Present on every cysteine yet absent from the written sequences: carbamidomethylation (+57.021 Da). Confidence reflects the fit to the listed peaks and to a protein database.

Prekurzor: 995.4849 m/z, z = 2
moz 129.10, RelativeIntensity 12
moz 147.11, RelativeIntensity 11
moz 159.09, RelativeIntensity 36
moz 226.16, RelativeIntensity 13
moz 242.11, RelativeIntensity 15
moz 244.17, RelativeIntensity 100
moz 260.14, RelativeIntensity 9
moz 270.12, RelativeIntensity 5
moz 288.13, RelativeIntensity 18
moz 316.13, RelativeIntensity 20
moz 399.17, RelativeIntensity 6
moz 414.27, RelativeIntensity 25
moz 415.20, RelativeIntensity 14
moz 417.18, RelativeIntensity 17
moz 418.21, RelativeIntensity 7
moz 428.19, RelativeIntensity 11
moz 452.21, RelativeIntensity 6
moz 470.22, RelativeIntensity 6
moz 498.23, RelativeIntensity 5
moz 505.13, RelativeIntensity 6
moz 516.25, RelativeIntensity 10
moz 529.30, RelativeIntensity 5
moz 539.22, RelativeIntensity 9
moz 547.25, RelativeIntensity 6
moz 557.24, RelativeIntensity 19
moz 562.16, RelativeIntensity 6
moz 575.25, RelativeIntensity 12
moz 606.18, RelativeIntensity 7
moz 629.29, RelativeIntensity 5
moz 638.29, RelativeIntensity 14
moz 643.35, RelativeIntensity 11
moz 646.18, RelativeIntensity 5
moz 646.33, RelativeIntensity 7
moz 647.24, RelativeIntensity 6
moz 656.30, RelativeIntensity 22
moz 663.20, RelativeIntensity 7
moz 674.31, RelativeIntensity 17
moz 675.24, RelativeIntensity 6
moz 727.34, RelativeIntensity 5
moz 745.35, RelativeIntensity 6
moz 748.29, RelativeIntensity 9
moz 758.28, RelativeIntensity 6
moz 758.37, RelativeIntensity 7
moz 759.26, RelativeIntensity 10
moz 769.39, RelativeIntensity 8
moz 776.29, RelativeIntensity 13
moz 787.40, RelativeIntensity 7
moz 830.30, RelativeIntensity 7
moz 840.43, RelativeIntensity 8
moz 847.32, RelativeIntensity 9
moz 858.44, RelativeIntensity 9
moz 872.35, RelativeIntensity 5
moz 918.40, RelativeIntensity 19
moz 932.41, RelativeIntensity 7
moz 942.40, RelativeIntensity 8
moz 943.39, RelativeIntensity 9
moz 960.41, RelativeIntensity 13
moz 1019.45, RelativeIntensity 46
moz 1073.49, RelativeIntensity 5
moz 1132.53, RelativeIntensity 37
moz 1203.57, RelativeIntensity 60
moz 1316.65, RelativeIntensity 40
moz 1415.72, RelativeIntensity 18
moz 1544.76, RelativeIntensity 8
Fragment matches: 147.11: y1 +K, 244.17: y2 +P, 414.27: y4 +GI, 529.30: y5 +D, 643.35: y6 +N, 758.37: y7 +D, 918.40: y8 +C, 1019.45: y9 +T, 1132.53: y10 +L, 1203.57: y11 +A, 1316.65: y12 +I, 1415.72: y13 +V, 1544.76: y14 +E, 575.25: b5, 674.31: b6 +V, 787.40: b7 +I, 858.44: b8 +A, 129.10: y1-H2O, 226.16: y2-H2O, 242.11: b3-H2O, 428.19: b4-H2O, 557.24: b5-H2O, 656.30: b6-H2O, 769.39: b7-H2O, 840.43: b8-H2O, 547.25: a5, 260.14: int TW-CO, 270.12: int TW-H2O, 288.13: int TW, 316.13: int WE, 399.17: int TWE-H2O, 415.20: int WEV, 417.18: int TWE, 505.13: int CDND, 516.25: int TWEV, 159.09: immonium W
First choice: GTTWEVIALTCDNDGIPK (very high)
PTMs: only the fixed ones
Chemical formula: C86H136N22O30S
Calculated mass: 1988.9513 Da
Intensity explained: 77%
Cleavages seen: 13 of 17
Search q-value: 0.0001
Neutral mass: 1988.955 Da
Stretches of unproven order: G1-W4, G15-I16

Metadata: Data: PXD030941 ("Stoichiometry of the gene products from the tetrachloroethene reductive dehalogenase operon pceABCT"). The analysed material came from Dehalobacter restrictus. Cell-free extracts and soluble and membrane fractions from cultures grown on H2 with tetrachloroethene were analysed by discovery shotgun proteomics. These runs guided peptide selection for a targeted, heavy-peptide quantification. Enzyme: trypsin. Instrument = Orbitrap Exploris 480; fragmentation = HCD.